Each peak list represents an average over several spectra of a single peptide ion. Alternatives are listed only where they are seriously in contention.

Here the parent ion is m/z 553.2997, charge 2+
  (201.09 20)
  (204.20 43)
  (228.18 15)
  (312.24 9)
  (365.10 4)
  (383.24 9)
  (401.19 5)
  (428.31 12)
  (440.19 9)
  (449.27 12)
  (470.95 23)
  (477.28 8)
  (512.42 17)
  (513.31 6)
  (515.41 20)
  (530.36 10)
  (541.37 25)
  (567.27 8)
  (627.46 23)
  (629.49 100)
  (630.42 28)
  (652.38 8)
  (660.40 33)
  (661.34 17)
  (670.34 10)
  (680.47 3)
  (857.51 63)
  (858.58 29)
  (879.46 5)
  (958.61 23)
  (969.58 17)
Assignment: M(+15.99)TDIAQLLGK (confidence 0.90)
Elemental formula: C47H84N12O16S
Calculated monoisotopic mass: 1104.5849 Da
Backbone bonds with an ion: 4 of 9
Organism: Escherichia coli
What each peak is: y(2) +GK at 204.20; y(6) at 629.49; y(8) +DI at 857.51; y(9) +T at 958.61; b(4) at 477.28; y(5)-17 at 541.37; y(9)-18^2+ at 470.95; b(5)-18 at 530.36; a(4) at 449.27; y(6) iso1 at 630.42; y(8) iso1 at 858.58

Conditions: The material is from Escherichia coli. Ions fragmented via HCD. The fragment scans are low resolution (about ±0.5 m/z).